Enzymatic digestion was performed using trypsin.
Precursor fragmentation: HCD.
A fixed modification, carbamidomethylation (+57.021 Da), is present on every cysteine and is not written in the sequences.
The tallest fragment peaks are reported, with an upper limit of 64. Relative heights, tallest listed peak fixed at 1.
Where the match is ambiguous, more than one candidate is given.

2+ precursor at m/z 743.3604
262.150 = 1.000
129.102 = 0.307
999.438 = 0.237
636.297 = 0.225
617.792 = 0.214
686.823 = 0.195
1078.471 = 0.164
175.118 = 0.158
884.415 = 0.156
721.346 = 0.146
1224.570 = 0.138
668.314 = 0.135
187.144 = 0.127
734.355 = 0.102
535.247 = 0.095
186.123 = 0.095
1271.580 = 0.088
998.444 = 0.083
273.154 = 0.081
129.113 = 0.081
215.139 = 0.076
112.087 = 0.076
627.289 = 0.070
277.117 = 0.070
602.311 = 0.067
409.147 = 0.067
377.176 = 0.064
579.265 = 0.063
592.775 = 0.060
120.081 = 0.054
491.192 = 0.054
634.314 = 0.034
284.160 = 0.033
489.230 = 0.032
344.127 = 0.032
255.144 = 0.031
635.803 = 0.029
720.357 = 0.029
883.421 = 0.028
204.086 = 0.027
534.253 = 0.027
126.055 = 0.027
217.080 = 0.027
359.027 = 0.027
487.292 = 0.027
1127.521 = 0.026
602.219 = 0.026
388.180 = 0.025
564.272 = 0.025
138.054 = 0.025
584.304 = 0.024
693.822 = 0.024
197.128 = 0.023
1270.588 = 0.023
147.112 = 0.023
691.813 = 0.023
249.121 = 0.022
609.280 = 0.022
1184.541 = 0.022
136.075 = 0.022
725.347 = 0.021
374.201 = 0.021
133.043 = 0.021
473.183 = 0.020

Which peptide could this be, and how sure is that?
1. ITSGKDYSVSAN(deam)SR, probability 0.99

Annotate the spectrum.
y(1)+ 175.118, y(2)+ 262.150, y(3)+ 377.176, y(5)+ 535.247, y(6)+ 634.314, y(7)+ 721.346, y(8)+ 884.415, y(9)+ 999.438, y(10)+ 1127.521, y(10)++ 564.272, y(11)+ 1184.541, y(11)++ 592.775, y(12)+ 1271.580, y(12)++ 636.297, y(13)++ 686.823, b(2)+ 215.139, b(5)+ 487.292, b(6)+ 602.311, b(12)+ 1224.570, y(12)-H2O++ 627.289, b(2)-H2O+ 197.128, b(3)-H2O+ 284.160, b(6)-H2O+ 584.304, a(2)+ 187.144, p-H2O++ 734.355, internal GK 186.123, internal SGK-H2O 255.144, internal SGK 273.154, internal TSGK 374.201, internal SGKD 388.180, imm(R-NH3) 112.087, imm(R) 129.113, imm(Y) 136.075

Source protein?
L-lactate dehydrogenase C chain (LDHC, P07864), residues 77 to 90.

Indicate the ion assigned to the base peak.
Peak m/z 262.150 -> y(2)+: the last 2 residues (SR), charge 1+.